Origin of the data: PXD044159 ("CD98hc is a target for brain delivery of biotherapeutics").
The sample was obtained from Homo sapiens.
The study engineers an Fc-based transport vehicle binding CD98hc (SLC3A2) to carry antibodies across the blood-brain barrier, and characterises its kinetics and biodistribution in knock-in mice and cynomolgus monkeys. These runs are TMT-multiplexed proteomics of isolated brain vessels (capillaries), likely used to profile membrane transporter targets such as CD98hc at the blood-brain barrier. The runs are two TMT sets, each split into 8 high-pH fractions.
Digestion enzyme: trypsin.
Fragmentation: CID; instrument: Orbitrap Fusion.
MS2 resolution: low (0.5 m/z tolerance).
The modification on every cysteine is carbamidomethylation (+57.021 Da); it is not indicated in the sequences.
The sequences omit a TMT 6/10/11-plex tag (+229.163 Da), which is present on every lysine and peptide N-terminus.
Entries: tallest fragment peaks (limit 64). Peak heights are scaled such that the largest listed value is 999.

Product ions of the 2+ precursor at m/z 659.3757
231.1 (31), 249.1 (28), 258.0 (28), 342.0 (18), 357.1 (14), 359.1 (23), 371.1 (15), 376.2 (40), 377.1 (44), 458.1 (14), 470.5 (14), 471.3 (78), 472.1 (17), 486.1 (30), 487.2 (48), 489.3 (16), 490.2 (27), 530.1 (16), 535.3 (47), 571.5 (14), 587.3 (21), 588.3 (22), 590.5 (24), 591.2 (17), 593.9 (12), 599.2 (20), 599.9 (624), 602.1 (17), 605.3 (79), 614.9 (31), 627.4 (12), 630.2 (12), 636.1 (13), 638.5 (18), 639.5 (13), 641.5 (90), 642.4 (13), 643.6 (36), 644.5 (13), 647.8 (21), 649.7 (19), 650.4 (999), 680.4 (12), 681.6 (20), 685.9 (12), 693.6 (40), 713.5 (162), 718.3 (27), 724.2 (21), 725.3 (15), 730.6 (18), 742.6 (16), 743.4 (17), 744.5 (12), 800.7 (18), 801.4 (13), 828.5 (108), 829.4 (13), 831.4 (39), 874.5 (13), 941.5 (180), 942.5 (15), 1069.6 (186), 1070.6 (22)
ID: GTVLLDLQET - 99%
Modifications: only the fixed ones; Molecular formula: C55[13C]4H101N12[15N]O20; Theoretical neutral mass: 1316.7390 Da; Explained intensity: 57%; Specificity: one end was not made by the enzyme; Order not fixed by the main ion series: G1-V3, E9-T10
Explained peaks:
* 249.1 = y2+ +ET
* 377.1 = y3+ +Q
* 490.2 = y4+ +L
* 605.3 = y5+ +D
* 718.3 = y6+ +L
* 831.4 = y7+ +L
* 487.2 = b3+ +GTV
* 713.5 = b5+ +LL
* 828.5 = b6+ +D
* 941.5 = b7+ +L
* 1069.6 = b8+ +Q
* 231.1 = y2-H2O+
* 359.1 = y3-H2O+
* 587.3 = y5-H2O+
* 588.3 = y5-NH3+
* 650.4 = precursor-H2O++
* 829.4 = b6+ isotope
* 942.5 = b7+ isotope
* 1070.6 = b8+ isotope